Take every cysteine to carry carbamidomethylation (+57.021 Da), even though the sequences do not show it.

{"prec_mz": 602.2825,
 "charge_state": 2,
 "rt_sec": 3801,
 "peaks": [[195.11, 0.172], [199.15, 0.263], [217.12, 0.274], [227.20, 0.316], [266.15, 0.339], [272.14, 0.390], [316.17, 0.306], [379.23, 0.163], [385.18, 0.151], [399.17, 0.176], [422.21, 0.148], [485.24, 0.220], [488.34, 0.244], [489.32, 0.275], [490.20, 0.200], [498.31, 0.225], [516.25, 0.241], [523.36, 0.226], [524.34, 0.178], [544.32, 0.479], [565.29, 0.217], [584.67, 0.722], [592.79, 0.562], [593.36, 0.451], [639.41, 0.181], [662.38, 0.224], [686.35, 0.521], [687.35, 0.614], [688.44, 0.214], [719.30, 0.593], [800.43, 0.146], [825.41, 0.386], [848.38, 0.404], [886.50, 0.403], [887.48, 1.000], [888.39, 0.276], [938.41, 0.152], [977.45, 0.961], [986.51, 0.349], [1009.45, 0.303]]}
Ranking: {"LLEEGGDWER": 0.99}
Formula: C52H78N14O19; Calculated monoisotopic mass: 1202.5568 Da; Precursor error: -5.2 ppm; Backbone bonds with an ion: 4 of 9; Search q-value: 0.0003; Source protein: PCI domain-containing protein (AB1Y20_000231, A0AB34K7W8); Position in protein: 166-175; Precursor neutral mass: 1202.550 Da; Residues the ladder does not order: G6-R10
Peak assignments:
a2 199.15
b2 227.20
b4 485.24
y8++ 489.32
p-H2O++ 593.36
y5 662.38
y6 719.30
y7 848.38
y8 977.45

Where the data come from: Species: Prymnesium parvum. Sample conditions: strain: 12B1; material: lyophilized cell pellet; extract: tryptic peptides (urea/SDS lysate). Protein cleavage by trypsin. Setup: Orbitrap Fusion, CID. Fragment masses are of low resolution, good to about 0.5 m/z.